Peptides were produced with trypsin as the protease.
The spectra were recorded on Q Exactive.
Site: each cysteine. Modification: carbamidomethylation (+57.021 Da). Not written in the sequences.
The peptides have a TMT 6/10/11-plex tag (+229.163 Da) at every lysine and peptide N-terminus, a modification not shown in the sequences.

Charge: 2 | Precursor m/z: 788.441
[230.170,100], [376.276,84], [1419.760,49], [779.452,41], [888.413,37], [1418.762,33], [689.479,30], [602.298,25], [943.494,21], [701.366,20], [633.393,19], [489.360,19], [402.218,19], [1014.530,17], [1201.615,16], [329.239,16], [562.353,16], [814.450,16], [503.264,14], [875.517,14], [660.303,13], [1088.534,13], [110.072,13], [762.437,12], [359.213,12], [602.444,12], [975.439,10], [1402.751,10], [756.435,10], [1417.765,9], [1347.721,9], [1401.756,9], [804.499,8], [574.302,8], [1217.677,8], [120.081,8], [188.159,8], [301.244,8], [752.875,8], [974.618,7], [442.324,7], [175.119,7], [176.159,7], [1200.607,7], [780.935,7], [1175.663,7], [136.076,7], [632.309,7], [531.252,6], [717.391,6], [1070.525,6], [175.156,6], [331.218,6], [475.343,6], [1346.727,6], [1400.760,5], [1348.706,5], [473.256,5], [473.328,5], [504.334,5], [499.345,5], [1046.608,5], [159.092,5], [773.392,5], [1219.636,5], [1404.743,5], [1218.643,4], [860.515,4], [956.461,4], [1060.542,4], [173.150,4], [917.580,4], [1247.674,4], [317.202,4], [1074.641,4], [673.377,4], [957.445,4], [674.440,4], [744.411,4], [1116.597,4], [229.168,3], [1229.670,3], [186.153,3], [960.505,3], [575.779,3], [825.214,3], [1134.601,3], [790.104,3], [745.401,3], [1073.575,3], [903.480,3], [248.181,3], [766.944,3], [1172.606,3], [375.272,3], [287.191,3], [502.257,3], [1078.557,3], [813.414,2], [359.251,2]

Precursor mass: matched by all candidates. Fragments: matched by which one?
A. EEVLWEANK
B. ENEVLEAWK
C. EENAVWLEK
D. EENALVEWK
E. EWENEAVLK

Option B.

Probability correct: 0.99
Assigned peaks:
376.276 y1 +K
562.353 y2 +W
633.393 y3 +A
762.437 y4 +E
875.517 y5 +L
1217.677 y8 +NEV
359.213 b1 +E
473.256 b2 +N
602.298 b3 +E
701.366 b4 +V
814.450 b5 +L
943.494 b6 +E
1014.530 b7 +A
1200.607 b8 +W
359.251 y1-NH3
331.218 a1
574.302 a3
673.377 a4
159.092 immonium W
230.170 intact tag
Probably co-isolated: GDEELDSLIK, charge 2, m/z 788.95; its peaks: b2 402.218, y2 489.360, y3 602.444, b4 660.303, y4 689.479, b5 773.392, y5 804.499, b6 888.413, b8 1088.534, b9 1201.615